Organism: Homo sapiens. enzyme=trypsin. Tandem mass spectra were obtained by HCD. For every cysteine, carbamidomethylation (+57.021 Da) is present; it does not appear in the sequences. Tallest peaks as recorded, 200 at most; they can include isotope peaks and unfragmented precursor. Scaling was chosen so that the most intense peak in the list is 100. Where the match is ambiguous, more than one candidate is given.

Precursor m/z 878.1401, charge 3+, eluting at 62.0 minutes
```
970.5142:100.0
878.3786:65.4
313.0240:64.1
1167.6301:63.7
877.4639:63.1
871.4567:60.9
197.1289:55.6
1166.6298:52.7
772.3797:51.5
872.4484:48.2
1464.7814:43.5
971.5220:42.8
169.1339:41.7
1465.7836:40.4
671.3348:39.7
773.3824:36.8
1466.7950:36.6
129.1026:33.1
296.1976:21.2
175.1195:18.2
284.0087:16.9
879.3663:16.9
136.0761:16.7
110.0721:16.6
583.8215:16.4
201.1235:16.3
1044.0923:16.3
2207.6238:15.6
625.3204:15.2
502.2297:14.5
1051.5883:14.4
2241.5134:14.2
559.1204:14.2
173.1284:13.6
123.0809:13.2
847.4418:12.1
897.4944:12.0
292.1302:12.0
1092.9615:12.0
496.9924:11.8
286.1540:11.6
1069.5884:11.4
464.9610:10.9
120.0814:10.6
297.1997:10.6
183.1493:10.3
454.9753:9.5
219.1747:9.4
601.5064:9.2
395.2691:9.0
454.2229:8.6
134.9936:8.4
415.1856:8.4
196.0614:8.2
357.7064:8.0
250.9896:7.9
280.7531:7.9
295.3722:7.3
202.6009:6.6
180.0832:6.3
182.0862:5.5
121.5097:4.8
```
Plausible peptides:
* [Acetyl]-LFNSPLKPLADLDPVVVTFWYR | very likely
Calculated mass: 2631.4101 Da
Intensity explained: 41%
Precursor neutral mass: 2631.398 Da
Order not shown by the fragments: L1-P8, L9-D13, F19-Y21
Identified fragments:
120.08 → imm. F
136.08 → imm. Y
175.12 → y1
296.20 → internal PVV
395.27 → internal PVVV
415.19 → internal ADLD
583.82 → y9++
625.32 → internal PLADLD
671.33 → y4
772.38 → y5
773.38 → y5 M+1
847.44 → y14++
871.46 → y6
970.51 → y7
971.52 → y7 M+1
1051.59 → y8-H2O
1069.59 → y8
1166.63 → y9
1167.63 → y9 M+1